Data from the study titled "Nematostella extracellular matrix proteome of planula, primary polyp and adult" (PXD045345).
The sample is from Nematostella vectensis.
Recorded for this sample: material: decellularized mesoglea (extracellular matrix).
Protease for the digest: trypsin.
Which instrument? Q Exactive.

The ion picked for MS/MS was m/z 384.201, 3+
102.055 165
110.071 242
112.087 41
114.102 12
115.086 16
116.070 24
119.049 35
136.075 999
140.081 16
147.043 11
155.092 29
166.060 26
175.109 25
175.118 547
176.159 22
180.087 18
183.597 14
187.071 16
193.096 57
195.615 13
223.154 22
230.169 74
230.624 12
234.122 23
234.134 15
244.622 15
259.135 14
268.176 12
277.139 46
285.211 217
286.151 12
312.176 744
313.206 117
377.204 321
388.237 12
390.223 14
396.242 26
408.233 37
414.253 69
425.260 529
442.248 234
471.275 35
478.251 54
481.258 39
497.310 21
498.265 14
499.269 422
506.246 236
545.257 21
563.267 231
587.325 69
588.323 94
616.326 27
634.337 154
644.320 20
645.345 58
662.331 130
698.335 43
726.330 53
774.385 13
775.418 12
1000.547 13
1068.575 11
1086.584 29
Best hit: [TMT6plex]-M[Oxidation]EGYLHR
Match probability: 0.99
Modified residues: a TMT 6/10/11-plex tag on the N-terminus and oxidation on M1; Formula: C47[13C]4H80N13[15N]O14S; Theoretical neutral mass: 1149.5804 Da; Intensity explained: 80%; From protein: Spectrin beta chain (NEMVEDRAFT_v1g165235, A7S1C0); Residues: 2159-2165; Taxon: Nematostella vectensis
Peak identities: 175.118 = y1+; 312.176 = y2+; 425.260 = y3+; 588.323 = y4+; 645.345 = y5+; 774.385 = y6+; 377.204 = b1+; 506.246 = b2+; 563.267 = b3+; 726.330 = b4+; 408.233 = y3-NH3+; 286.151 = y4-NH3++; 442.248 = b2-CH4SO+; 499.269 = b3-CH4SO+; 545.257 = b3-H2O+; 662.331 = b4-CH4SO+; 775.418 = b5-CH4SO+; 478.251 = a2+; 698.335 = a4+; 187.071 = int(EG); 102.055 = imm. E; 110.071 = imm. H; 112.087 = imm. R-NH3; 136.075 = imm. Y; 230.169 = whole tag